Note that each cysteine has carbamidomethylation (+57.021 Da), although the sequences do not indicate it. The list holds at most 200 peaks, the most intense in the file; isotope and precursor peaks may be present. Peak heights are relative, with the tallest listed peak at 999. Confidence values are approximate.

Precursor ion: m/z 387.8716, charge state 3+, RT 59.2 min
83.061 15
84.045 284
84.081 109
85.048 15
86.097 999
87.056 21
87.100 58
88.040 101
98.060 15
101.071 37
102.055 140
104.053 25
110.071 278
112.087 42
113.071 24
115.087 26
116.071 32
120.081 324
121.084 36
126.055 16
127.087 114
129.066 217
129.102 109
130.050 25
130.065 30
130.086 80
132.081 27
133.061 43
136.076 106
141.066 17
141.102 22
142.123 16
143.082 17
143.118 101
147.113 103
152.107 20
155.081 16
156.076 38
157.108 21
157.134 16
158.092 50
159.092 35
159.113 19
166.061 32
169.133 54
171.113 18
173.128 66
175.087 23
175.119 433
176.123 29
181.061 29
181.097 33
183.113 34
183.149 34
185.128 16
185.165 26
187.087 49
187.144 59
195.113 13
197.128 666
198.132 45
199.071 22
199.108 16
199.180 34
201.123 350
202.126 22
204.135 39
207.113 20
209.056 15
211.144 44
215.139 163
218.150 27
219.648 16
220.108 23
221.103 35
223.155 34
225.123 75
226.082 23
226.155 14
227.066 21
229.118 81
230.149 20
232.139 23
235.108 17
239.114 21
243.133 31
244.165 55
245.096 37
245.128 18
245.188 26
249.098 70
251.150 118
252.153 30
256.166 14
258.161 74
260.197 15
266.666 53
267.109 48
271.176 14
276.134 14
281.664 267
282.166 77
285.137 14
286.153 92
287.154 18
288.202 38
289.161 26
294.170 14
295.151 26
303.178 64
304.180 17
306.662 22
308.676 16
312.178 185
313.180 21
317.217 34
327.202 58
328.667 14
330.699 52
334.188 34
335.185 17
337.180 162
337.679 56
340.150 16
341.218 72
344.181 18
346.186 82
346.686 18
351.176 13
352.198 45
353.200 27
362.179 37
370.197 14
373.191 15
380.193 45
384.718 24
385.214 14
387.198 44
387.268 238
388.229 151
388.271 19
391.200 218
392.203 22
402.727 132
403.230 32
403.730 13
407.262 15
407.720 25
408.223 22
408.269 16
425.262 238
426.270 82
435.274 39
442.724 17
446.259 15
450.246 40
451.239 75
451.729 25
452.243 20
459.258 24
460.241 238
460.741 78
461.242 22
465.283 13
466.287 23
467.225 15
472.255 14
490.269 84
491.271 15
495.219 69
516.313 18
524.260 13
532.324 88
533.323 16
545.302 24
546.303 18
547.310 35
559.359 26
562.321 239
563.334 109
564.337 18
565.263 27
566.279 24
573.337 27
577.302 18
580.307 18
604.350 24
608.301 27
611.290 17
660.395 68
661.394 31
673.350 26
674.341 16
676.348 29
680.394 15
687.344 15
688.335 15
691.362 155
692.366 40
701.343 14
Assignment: EIDLEHLHR [secure]
Modified residues: none | Elemental formula: C50H80N16O16 | Precursor mass error: -0.7 ppm | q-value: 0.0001 | Protein match: Glutamate receptor ionotropic, delta-2 (Grid2, Q61625)
Ion assignments: 84.045 [imm. E-H2O] | 85.048 [imm. E-H2O isotope] | 86.097 [imm. L/I] | 87.100 [imm. L/I isotope] | 88.040 [imm. D] | 102.055 [a(1)] | 110.071 [imm. H] | 112.087 [imm. R-NH3] | 157.108 [y(1)-H2O] | 158.092 [y(1)-NH3] | 175.119 [y(1)] | 176.123 [y(1) isotope] | 201.123 [int(ID-CO)] | 202.126 [int(ID-CO) isotope] | 215.139 [a(2)] | 223.155 [int(HL-CO)] | 225.123 [b(2)-H2O] | 229.118 [int(ID)] | 239.114 [int(EH-CO)] | 243.133 [b(2)] | 249.098 [int(EH-H2O)] | 251.150 [int(HL)] | 252.153 [int(HL) isotope] | 267.109 [int(EH)] | 281.664 [y(4)++] | 282.166 [y(4)++ isotope] | 295.151 [y(2)-NH3] | 312.178 [y(2)] | 313.180 [y(2) isotope] | 337.180 [y(5)-H2O++] | 337.679 [y(5)-H2O++ isotope] | 340.150 [b(3)-H2O] | 346.186 [y(5)++] | 346.686 [y(5)++ isotope] | 362.179 [int(LEH-H2O)] | 380.193 [int(LEH)] | 402.727 [y(6)++] | 403.230 [y(6)++ isotope] | 403.730 [y(6)++ 2nd isotope] | 425.262 [y(3)] | 451.239 [y(7)-H2O++] | 451.729 [y(7)-NH3++] | 460.241 [y(7)++] | 460.741 [y(7)++ isotope] | 461.242 [y(7)++ 2nd isotope] | 495.219 [int(DLEH)] | 562.321 [y(4)] | 673.350 [y(5)-H2O] | 674.341 [y(5)-NH3] | 691.362 [y(5)] | 692.366 [y(5) isotope]

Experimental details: Origin (species): Mus musculus. Sample conditions: genotype: wild type. The peptides result from digestion with trypsin. Fragment spectra were generated by HCD and measured on Q Exactive Plus.